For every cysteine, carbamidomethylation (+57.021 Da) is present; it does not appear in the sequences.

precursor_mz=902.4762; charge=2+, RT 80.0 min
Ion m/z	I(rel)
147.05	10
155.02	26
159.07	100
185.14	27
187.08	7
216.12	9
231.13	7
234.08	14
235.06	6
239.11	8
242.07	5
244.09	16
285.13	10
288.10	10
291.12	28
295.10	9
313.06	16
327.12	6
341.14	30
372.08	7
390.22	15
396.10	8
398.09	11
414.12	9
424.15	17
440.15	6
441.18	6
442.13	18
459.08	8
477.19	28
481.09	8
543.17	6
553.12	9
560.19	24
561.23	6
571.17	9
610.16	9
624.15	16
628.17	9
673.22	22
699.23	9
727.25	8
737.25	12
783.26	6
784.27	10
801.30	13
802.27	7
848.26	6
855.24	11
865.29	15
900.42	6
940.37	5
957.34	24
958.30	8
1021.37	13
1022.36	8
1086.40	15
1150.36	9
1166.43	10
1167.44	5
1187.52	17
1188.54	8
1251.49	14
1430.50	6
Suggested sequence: VIPGWTEGVQLM[+15.9949]SVGSK
How sure: very high, 99%
PTMs: oxidation on M12; Molecular formula: C80H130N20O25S; Mass error: +7.9 ppm; Matched intensity: 43%; Bonds covered: 11 of 16; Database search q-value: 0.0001
Peak assignments: y_1 at 147.05, y_2 at 234.08, y_3 at 291.12, y_4 at 390.22, y_5 at 477.19, y_6 at 624.15, y_7 at 737.25, y_8 at 865.29, y_10 at 1021.37, y_11 at 1150.36, y_12 at 1251.49, b_5 at 553.12, b_7 at 783.26, y_4-18 at 372.08, y_5-18 at 459.08, y_8-17 at 848.26, y_8-18^2 at 424.15, a_2 at 185.14, imm W at 159.07, y_10+i at 1022.36

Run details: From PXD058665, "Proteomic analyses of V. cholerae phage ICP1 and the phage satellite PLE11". Species listed for the study: Vibrio cholerae O1 biovar El Tor str. N16961 and Vibrio phage ICP1_2006_E. Sample conditions: strain: ICP1_2006_Dha_E deltaCRISPR deltacas2-3; material: purified ICP1 virions; genotype: PLE-negative host; treatment: infection with ICP1_2006_Dha_E deltaCRISPR deltacas2-3 at MOI 2.5. The peptides result from digestion with trypsin. Precursors were fragmented using HCD; instrument: Orbitrap Fusion Lumos. Fragment masses are of low resolution, good to about 0.5 m/z.